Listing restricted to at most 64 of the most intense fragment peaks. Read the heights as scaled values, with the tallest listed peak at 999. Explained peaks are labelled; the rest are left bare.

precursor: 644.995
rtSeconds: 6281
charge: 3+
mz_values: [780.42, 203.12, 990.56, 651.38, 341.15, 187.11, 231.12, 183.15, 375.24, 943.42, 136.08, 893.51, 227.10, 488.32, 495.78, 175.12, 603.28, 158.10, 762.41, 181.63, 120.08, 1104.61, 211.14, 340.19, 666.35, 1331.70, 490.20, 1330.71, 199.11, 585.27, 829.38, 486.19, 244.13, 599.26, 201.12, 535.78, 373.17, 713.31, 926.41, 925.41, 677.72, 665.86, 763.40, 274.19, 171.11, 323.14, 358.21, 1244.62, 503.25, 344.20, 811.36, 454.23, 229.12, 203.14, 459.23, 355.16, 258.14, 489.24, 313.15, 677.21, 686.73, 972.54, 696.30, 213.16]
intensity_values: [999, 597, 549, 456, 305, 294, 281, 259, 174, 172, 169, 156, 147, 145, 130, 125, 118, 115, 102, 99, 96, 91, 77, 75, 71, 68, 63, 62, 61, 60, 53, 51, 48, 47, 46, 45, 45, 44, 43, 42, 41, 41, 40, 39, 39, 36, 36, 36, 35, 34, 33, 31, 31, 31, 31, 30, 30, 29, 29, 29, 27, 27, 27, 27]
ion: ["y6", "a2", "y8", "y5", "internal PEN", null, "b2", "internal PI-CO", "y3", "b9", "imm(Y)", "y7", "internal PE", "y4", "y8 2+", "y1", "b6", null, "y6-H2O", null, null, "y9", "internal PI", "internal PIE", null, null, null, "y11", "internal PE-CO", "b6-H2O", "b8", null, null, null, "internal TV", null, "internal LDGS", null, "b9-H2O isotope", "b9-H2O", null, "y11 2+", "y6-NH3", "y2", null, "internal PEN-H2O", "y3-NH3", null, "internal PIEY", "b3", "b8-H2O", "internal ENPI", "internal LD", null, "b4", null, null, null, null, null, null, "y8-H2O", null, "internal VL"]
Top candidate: MVLDGSPENPIEYITVR (0.99)
Formula: C85H137N21O28S; Bond coverage: 13 of 16; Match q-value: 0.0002; Measured neutral mass: 1931.963 Da

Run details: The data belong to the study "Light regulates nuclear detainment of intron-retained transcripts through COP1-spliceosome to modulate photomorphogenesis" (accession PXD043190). Origin (species): Arabidopsis thaliana. Sample conditions: genotype: DCS3 overexpression (HA tag); treatment: immunoprecipitation bait DCS3 (HA tag). Proteolysis: trypsin. Acquisition: HCD on Orbitrap Fusion.